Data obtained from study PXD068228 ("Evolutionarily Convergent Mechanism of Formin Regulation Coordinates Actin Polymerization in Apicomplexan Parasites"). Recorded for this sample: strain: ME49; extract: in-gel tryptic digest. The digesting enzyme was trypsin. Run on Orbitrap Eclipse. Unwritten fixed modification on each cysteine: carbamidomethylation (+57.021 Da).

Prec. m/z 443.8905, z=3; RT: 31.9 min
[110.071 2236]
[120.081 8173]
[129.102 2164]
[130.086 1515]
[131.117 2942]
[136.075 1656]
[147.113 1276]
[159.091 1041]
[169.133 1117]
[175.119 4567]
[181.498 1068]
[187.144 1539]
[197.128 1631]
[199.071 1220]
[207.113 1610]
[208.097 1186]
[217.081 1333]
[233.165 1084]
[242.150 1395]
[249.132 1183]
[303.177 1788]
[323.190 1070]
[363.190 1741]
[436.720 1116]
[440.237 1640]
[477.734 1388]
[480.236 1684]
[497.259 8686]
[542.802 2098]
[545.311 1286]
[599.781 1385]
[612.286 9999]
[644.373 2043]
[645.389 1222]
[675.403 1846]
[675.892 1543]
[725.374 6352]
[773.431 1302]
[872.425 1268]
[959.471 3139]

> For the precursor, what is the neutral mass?
1328.650 Da, i.e. (m/z − 1.00728) × 3.

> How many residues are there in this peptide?
The peptide is 11 residues long.

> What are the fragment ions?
{"y1": 175.12, "y2": 303.18, "y3": 440.24, "y4": 497.26, "y4^2": 249.13, "y5": 612.29, "y6": 725.37, "y6^2": 363.19, "y7": 872.43, "y7^2": 436.72, "y8": 959.47, "y8^2": 480.24, "b2": 242.15, "y10-18^2": 599.78, "internal ES-18": 199.07, "internal ES": 217.08, "immonium H": 110.07, "immonium F": 120.08}

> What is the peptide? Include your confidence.
LQESFLDGHQR
Posterior probability: 99%

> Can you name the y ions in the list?
y1, y2, y3, y4, y5, y6, y7 and y8.

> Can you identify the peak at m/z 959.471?
Assignment for m/z 959.471: y8, i.e. the last 8 residues (SFLDGHQR), charge 1+.